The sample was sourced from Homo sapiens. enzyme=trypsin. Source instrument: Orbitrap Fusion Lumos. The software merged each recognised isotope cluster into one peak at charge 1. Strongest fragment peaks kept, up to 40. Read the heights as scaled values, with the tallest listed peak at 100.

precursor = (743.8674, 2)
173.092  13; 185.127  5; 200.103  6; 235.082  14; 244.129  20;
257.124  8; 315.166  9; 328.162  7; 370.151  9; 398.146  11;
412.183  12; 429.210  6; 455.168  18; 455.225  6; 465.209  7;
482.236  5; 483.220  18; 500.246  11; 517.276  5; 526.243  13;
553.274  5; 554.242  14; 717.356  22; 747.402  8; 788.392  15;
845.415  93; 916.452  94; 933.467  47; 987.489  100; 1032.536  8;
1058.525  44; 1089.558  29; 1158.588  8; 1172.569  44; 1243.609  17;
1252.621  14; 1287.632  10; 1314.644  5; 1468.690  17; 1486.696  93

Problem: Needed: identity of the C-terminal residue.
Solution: Arginine [R].

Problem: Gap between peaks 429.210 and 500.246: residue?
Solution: The separation is 71.036, consistent with alanine (A) at residue mass 71.037.

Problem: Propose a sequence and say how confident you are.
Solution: TAAANAAAGAAENAFR[+10.0083] (0.99)

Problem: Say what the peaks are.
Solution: 987.489 is y10, 916.452 is y9, 845.415 is y8, 1058.525 is y11, 1172.569 is y12, 717.356 is y6, 244.129 is b3, 483.220 is b6-NH3, 1243.609 is y13, 788.392 is y7, 173.092 is b2, 412.183 is b5-NH3, 500.246 is b6, 315.166 is b4, 257.124 is internal-AAN, 328.162 is internal-AAAN, 429.210 is b5, 200.103 is internal-AAG, 185.127 is y1, 553.274 is b7-H2O, 482.236 is b6-H2O, 517.276 is y4, 1314.644 is y14

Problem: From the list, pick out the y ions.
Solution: y1, y4, y6, y7, y8, y9, y10, y11, y12, y13 and y14.

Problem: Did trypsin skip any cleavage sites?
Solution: None present.

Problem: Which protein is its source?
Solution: Secretory carrier-associated membrane protein 3 (SCAMP3, O14828), residues 330 to 345.